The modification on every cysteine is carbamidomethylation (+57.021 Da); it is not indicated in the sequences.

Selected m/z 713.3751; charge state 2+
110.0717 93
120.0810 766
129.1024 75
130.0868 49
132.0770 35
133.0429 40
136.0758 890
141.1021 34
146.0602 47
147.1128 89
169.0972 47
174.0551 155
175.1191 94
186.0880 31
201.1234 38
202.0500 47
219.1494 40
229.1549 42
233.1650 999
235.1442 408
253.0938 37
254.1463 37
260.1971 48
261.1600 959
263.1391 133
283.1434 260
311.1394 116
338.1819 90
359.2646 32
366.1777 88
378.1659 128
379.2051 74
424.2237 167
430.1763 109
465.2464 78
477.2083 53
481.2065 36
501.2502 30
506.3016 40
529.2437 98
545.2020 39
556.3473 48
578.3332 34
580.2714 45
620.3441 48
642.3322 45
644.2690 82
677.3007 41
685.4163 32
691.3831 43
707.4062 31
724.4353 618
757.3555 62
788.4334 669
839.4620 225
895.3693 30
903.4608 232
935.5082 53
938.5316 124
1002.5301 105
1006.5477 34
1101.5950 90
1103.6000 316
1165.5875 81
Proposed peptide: LFYVDPANM[Oxidation]VLK
Conf.: 99%
Mods: oxidation on M9 | Chemical formula: C67H104N14O18S | Monoisotopic mass: 1424.7374 Da | Precursor error: -1.2 ppm | Backbone bonds with an ion: 10 of 11 | Precursor neutral mass: 1424.736 Da | Stretches of unproven order: L1-F2
Labelled peaks: F immonium (120.0810), y(1)-H2O (129.1024), y(1)-NH3 (130.0868), Y immonium (136.0758), int. PA-CO (141.1021), y(1) (147.1128), int. PA (169.0972), int. AN (186.0880), a(2) (233.1650), int. YV-CO (235.1442), y(2) (260.1971), b(2) (261.1600), int. YV (263.1391), int. FY-CO (283.1434), int. FY (311.1394), y(3) (359.2646), int. YVD (378.1659), b(3) (424.2237), int. PANM[Oxidation] (430.1763), y(4) (506.3016), int. PANM[Oxidation]V (529.2437), y(5)-CH4SO (556.3473), y(5) (620.3441), int. PANM[Oxidation]VL (642.3322), y(6) (691.3831), y(7)-CH4SO (724.4353), y(7) (788.4334), y(8)-CH4SO (839.4620), y(8) (903.4608), y(9)-CH4SO (938.5316), y(9) (1002.5301), y(10)-CH4SO (1101.5950), y(10) (1165.5875)

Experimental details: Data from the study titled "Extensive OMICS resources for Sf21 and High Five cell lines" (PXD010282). Organisms in this study: Spodoptera frugiperda and Trichoplusia ni. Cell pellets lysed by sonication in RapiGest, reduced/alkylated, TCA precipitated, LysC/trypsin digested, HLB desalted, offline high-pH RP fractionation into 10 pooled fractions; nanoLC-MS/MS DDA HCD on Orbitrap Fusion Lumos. Recorded for this sample: strain: Sf21; material: cells; extract: tryptic peptides, high pH reversed-phase prefractionated; method: MaxQuant Andromeda peak list, HCD FTMS. The protease here was trypsin. Fragment m/z values are singly charged equivalents where a charge could be assigned, and as recorded otherwise.